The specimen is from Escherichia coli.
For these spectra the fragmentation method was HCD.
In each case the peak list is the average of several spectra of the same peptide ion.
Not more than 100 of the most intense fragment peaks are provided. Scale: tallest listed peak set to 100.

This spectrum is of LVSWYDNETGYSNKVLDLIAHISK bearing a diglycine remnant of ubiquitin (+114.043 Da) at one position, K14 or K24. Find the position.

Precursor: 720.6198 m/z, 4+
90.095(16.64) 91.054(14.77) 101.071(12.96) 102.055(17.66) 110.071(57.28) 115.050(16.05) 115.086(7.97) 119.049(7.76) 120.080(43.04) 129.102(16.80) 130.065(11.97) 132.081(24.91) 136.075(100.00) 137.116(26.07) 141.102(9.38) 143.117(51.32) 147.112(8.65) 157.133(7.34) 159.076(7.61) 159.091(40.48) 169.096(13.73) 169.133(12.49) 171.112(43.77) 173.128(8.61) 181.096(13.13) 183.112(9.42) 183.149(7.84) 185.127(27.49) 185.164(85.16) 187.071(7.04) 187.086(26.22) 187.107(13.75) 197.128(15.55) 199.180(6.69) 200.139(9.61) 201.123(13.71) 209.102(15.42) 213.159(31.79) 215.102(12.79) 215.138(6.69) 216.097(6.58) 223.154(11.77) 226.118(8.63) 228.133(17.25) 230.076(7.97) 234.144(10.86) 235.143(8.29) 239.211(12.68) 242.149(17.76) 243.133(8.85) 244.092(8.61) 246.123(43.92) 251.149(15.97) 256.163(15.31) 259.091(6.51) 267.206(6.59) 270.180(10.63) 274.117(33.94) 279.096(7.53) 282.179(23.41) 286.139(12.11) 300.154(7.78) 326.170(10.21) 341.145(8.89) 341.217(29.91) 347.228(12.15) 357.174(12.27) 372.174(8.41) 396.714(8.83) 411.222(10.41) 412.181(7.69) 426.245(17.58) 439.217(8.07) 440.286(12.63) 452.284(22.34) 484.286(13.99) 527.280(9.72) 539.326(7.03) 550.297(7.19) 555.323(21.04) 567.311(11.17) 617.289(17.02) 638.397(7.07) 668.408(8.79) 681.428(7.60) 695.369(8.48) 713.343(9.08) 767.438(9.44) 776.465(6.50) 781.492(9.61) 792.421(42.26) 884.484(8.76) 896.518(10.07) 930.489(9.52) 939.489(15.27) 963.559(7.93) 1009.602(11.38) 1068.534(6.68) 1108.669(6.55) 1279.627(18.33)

It sits on K14: LVSWYDNETGYSNK(+114.04)VLDLIAHISK. What is seen for y3 at 347.228, y4 at 484.286 and y5 at 555.323 fits K14 and does not fit K24.

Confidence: 99%
Ion assignments: 102.055: immonium E, 110.071: immonium H, 129.102: y1-H2O, 136.075: immonium Y, 147.112: y1, 159.091: immonium W, 185.164: a2, 213.159: b2, 234.144: y2, 282.179: b3-H2O, 347.228: y3, 484.286: y4, 555.323: y5, 668.408: y6, 767.438: y13-H2O²⁺, 781.492: y7, 896.518: y8, 1009.602: y9, 1108.669: y10